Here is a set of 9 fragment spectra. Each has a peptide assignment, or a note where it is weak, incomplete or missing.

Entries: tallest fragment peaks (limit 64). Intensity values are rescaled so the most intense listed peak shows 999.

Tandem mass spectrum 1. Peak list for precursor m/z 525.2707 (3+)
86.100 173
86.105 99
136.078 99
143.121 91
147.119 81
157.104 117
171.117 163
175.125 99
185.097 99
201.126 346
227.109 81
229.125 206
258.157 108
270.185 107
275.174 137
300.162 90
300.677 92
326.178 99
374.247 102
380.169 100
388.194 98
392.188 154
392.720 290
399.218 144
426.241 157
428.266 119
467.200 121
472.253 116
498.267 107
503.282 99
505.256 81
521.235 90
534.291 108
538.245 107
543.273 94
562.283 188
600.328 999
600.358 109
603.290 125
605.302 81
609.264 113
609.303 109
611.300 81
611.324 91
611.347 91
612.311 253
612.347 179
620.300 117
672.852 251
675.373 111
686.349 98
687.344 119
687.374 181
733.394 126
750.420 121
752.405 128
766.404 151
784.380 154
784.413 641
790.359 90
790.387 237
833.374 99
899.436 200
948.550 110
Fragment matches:
mz,ion
275.174,y2
374.247,y3
503.282,y4
600.328,y5
300.677,y5++
687.374,y6
784.413,y7
392.720,y7++
899.436,y8
270.185,b3
399.218,b4
562.283,b5
675.373,b6
790.387,b7
766.404,y7-H2O
534.291,a5
136.078,imm. Y
Likeliest peptide: VAVEYLDPSPEVQK
Probability correct: 0.99
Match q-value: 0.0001

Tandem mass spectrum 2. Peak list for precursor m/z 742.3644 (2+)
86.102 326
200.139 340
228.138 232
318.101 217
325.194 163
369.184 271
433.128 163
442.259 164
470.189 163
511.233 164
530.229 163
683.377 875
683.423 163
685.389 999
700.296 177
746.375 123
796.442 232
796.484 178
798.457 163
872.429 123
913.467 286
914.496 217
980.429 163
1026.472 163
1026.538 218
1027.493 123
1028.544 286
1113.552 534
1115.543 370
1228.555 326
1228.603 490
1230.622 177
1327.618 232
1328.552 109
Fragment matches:
mz,ion
872.429,y7
1115.543,y9
1327.618,y11
369.184,b3
Likeliest peptide: RDPSRELWDGPR
Probability correct: 0.60
Lower-ranked matches: RPDSRELWDGPR, 0.25
These differ by one swap of neighbours.

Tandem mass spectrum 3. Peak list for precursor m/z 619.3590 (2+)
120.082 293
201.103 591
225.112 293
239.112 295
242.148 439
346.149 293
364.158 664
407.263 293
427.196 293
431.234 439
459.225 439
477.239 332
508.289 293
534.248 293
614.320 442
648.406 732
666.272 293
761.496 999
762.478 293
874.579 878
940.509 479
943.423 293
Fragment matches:
mz,ion
407.263,y3
648.406,y5
761.496,y6
874.579,y7
477.239,b4
459.225,b4-H2O
120.082,imm. F
Likeliest peptide: EAYLLLQLFK
Probability correct: 0.90
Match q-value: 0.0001

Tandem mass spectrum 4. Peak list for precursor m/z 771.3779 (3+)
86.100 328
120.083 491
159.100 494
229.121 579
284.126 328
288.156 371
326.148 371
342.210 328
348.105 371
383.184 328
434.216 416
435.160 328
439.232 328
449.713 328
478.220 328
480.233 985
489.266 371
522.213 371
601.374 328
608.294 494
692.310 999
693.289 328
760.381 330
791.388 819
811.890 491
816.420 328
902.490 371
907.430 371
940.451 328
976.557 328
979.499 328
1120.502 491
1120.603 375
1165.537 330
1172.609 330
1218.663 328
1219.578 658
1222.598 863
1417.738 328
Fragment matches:
mz,ion
478.220,y4
692.310,y6
791.388,y7
1219.578,y10
608.294,b6
1222.598,b12
Likeliest peptide: QDPPGIDLASVEWLVVDESDK
Probability correct: 0.90
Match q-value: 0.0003

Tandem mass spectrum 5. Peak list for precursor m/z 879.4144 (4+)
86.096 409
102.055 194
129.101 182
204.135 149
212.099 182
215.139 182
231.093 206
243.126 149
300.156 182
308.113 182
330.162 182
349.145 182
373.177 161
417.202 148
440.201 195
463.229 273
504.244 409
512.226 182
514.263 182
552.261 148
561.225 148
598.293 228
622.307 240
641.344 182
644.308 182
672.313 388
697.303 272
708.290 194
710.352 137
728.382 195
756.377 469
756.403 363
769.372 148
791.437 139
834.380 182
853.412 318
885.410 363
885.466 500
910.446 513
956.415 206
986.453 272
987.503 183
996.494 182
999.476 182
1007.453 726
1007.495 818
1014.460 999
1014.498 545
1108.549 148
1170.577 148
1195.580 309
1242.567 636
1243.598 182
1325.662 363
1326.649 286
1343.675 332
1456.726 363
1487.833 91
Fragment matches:
mz,ion
204.135,y2
697.303,y6
853.412,y8
1007.495,y10
504.244,y10++
1195.580,y12
598.293,y12++
514.263,b4
756.377,b6
1014.460,b8
1242.567,b10
672.313,b11++
1456.726,b12
129.101,y1-H2O
710.352,y14-H2O++
86.096,imm. L/I
102.055,imm. E
Likeliest peptide: VREEEIEELDTLLSNFC(+57.02)ELSTPGGVENSYGK
Probability correct: 0.90
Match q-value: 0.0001

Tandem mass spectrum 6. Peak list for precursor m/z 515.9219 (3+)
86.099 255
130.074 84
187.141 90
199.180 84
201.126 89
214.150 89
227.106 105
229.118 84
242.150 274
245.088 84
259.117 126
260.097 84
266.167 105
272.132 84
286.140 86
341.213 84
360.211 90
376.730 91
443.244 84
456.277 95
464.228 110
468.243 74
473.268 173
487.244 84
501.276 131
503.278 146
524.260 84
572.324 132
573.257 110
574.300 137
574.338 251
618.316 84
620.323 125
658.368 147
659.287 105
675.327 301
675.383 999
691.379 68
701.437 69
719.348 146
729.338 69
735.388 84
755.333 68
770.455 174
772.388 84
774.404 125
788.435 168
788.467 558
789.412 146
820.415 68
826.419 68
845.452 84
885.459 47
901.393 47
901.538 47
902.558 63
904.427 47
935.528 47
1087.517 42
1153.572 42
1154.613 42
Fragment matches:
mz,ion
503.278,y5
618.316,y6
675.327,y7
774.404,y8
524.260,y10++
286.140,b3
659.287,b6
201.126,y2-NH3
755.333,b7-NH3
86.099,imm. L/I
Likeliest peptide: GDINVC(+57.02)IVGDPSTAK
Probability correct: 0.99
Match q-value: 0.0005

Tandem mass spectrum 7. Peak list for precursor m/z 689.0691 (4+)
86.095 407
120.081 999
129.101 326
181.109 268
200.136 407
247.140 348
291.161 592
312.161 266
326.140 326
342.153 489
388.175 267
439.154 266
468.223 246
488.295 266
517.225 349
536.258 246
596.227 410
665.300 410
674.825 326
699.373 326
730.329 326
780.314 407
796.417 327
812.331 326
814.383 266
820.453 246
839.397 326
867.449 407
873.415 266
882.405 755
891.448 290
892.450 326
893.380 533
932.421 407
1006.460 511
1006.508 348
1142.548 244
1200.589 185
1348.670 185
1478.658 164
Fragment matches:
mz,ion
291.161,y3
536.258,y5
665.300,y6
780.314,y7
1006.508,y9
1200.589,y11
882.405,y16++
730.329,y13-NH3++
873.415,b8-H2O
200.136,a2
86.095,imm. L/I
120.081,imm. F
Likeliest peptide: NLNDSSLFVSAEEFGHLLDENMGSK
Probability correct: 0.90
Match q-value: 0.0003

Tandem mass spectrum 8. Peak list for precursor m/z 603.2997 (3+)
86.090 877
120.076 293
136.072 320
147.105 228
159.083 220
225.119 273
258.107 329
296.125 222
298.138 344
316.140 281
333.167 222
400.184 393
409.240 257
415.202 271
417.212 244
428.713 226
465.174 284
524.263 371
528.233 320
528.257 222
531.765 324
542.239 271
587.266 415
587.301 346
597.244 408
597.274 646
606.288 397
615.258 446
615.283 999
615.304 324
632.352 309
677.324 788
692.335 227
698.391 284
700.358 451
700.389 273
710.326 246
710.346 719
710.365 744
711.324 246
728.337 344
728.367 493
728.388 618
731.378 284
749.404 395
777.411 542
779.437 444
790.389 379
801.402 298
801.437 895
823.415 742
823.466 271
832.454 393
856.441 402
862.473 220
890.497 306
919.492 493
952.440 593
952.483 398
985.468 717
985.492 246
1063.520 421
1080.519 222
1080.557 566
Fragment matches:
mz,ion
409.240,y3
524.263,y4
710.346,y5
952.483,y7
1080.519,y8
528.257,b4
615.283,b5
728.367,b6
856.441,b7
428.713,b7++
985.468,b8
692.335,y5-H2O
1063.520,y8-NH3
531.765,y8-H2O++
597.274,b5-H2O
710.365,b6-H2O
1080.557,b9-H2O
465.174,int(WDY)
Likeliest peptide: RNEQSLQEIWDYVK
Probability correct: 0.99
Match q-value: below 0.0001

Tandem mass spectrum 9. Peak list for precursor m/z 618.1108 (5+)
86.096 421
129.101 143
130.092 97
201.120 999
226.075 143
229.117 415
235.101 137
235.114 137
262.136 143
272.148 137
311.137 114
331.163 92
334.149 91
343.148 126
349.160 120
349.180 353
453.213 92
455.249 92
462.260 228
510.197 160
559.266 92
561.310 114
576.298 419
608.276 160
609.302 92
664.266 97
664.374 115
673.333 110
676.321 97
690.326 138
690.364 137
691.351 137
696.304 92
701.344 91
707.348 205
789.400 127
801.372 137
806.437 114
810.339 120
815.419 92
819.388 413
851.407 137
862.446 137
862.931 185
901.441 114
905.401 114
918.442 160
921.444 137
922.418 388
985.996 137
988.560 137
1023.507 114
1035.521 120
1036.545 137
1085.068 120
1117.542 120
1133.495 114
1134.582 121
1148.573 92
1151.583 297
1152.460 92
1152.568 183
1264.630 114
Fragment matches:
mz,ion
262.136,y2
462.260,y4
576.298,y5
819.388,y7
918.442,y8
862.446,y15++
815.419,y22+++
229.117,b2
922.418,b9
1264.630,b12
985.996,b18++
1035.521,b19++
1085.068,b20++
1134.582,b21++
129.101,y1-H2O
331.163,y3-H2O
559.266,y5-NH3
801.372,y7-H2O
901.441,y8-NH3
676.321,y12-NH3++
673.333,b13-H2O++
201.120,a2
86.096,imm. L/I
Likeliest peptide: DLIDEGHAATQLVNQLHDVVVENNLSDK
Probability correct: 0.90
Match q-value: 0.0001

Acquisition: This one is from Homo sapiens. The peptides result from digestion with trypsin. Data were collected on TripleTOF 5600.